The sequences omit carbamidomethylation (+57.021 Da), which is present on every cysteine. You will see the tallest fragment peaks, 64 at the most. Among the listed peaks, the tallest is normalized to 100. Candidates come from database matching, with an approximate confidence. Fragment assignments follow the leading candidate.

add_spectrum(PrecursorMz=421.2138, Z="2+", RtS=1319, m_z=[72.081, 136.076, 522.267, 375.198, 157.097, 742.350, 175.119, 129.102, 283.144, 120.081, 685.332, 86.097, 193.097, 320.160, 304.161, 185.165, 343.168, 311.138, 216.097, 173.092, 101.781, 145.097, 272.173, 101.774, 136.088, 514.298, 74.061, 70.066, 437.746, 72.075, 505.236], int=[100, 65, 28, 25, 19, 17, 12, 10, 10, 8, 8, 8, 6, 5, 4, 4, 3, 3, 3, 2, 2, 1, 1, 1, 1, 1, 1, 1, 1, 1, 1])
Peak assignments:
175.119  y_1
304.161  y_2
375.198  y_3
522.267  y_4
685.332  y_5
343.168  y_5++
742.350  y_6
157.097  b_2
320.160  b_3
505.236  y_4-NH3
129.102  a_2
283.144  internal YF-CO
311.138  internal YF
72.081  immonium V
120.081  immonium F
136.076  immonium Y
Best match: VGYFAER
ID confidence: 99%
Modified residues: none | Elemental formula: C39H56N10O11 | Calculated monoisotopic mass: 840.4130 Da | Share of listed intensity explained: 89% | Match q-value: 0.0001 | Protein: Annexin (PSYICH_LOCUS8750, A0A9P0GAD9) | Observed mass: 840.413 Da | Residues whose order the peaks leave open: none

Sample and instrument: The sample under study is from Psylliodes chrysocephalus. The sample: material: whole body, adult females (pool of 4). Enzymatic digestion was performed using trypsin. Instrument = Q Exactive; fragmentation = HCD.